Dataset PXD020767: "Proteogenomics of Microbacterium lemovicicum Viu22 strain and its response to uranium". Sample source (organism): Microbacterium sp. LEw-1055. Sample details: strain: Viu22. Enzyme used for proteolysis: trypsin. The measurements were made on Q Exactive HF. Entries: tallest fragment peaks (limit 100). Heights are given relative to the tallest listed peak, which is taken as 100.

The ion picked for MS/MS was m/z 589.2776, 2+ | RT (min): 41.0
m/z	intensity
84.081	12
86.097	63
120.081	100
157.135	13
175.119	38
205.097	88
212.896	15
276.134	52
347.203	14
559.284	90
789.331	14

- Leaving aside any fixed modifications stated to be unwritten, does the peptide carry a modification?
  No, nothing to report.

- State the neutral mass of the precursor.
  (m/z − 1.00728) × 2 = 1176.541 Da.

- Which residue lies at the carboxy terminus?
  R, that is, arginine.

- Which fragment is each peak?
  - 175.119: y1
- 347.203: y3
- 559.284: y5
- 789.331: y7
- 205.097: b2
- 276.134: b3
- 86.097: imm. L/I
- 120.081: imm. F

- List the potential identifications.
  FGAIDDPDTAR, probability 99%

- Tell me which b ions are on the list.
  b2 and b3.